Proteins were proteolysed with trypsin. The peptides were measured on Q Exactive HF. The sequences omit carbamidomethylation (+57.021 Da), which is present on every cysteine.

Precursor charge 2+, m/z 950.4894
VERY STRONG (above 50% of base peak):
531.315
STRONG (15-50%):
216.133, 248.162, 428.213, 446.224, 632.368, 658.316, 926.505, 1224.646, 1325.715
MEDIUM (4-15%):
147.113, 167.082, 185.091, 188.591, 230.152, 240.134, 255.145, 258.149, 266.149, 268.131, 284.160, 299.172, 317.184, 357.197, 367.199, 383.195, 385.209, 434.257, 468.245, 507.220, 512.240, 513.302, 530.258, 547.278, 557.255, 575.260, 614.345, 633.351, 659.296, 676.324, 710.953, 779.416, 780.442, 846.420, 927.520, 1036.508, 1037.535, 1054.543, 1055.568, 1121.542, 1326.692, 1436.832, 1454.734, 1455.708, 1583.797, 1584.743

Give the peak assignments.
147.113 is y1 | 248.162 is y2 | 434.257 is y4 | 531.315 is y5 | 632.368 is y6 | 779.416 is y7 | 926.505 is y8 | 1054.543 is y9 | 1224.646 is y11 | 1325.715 is y12 | 1454.734 is y13 | 1583.797 is y14 | 317.184 is b3 | 446.224 is b4 | 575.260 is b5 | 676.324 is b6 | 846.420 is b8 | 1121.542 is b10 | 230.152 is y2-H2O | 513.302 is y5-H2O | 614.345 is y6-H2O | 1037.535 is y9-NH3 | 299.172 is b3-H2O | 428.213 is b4-H2O | 557.255 is b5-H2O | 658.316 is b6-H2O | 659.296 is b6-NH3 | 167.082 is PS-H2O internal | 185.091 is PS internal | 216.133 is SK internal | 266.149 is PSV-H2O internal | 284.160 is PSV internal | 385.209 is TPSV internal

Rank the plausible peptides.
TSKEETGIQFFTPSVTK (prob. 99%)

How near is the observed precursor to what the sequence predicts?
Calculated m/z: 950.4886; error: +0.9 ppm.

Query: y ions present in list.
y1, y2, y4, y5, y6, y7, y8, y9, y11, y12, y13 and y14.

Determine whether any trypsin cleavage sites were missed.
1, located after K3.